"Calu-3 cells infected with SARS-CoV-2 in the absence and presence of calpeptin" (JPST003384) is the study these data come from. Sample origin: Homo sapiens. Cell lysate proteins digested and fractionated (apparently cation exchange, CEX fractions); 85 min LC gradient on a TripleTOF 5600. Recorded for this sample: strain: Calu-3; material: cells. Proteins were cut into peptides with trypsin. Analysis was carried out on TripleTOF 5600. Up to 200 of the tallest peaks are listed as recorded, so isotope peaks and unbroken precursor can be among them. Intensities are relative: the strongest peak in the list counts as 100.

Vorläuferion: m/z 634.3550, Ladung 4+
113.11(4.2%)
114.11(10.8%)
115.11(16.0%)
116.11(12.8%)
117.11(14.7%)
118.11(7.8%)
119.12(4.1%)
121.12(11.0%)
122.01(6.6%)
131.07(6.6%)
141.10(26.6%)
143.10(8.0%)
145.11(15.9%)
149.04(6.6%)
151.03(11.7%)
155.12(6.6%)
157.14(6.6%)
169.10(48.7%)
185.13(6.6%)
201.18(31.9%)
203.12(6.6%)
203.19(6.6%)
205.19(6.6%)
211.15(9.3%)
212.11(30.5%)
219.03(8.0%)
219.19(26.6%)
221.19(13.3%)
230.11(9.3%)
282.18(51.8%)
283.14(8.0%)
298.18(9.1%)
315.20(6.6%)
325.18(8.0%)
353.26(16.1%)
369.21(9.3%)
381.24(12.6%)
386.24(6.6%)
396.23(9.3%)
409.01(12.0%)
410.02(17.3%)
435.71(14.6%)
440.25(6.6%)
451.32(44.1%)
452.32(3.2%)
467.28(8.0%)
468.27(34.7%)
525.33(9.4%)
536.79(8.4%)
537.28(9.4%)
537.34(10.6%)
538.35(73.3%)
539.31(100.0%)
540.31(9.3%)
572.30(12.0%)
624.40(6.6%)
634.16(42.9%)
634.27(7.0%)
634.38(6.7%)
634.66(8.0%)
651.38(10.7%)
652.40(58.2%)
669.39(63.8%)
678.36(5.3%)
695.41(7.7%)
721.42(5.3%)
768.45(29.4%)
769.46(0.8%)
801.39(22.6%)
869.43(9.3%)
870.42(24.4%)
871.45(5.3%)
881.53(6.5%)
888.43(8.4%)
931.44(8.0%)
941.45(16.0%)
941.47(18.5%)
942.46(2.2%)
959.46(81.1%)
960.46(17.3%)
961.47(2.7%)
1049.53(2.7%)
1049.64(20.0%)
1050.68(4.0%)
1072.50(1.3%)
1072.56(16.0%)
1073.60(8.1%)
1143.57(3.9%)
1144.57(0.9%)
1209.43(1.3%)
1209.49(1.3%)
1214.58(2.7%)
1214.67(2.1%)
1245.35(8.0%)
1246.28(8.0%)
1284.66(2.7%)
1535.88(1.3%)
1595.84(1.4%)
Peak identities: 451.32 y1, 538.35 y2, 669.39 y3, 768.45 y4, 881.53 y5, 1049.64 y7, 468.27 b1, 539.31 b2, 652.40 b3, 801.39 b4, 888.43 b5, 959.46 b6, 1072.56 b7, 1143.57 b8, 651.38 y3-H2O, 870.42 b5-H2O, 941.45 b6-H2O, 624.40 a3, 141.10 int. PA-CO, 169.10 int. PA, 230.11 int. AAS, 369.21 int. SALP, 113.11 reporter, 114.11 reporter, 115.11 reporter, 116.11 reporter, 117.11 reporter, 118.11 reporter, 119.12 reporter, 121.12 reporter, 452.32 y1 iso1, 540.31 b2 iso1, 942.46 b6-H2O iso1, 960.46 b6 iso1, 961.47 b6 iso2, 1144.57 b8 iso1
Match: (itraq8)-YAIC(mmts)SALAASALPALVMSK(itraq8) - very high
Modified residues: an iTRAQ 8-plex tag on the N-terminus, methylthio (MMTS) blocking on C4 and an iTRAQ 8-plex tag on K19 | Elemental formula: C99[13C]14H192N26[15N]2O30S3 | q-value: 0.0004 | Species: Homo sapiens | Measured neutral mass: 2533.391 Da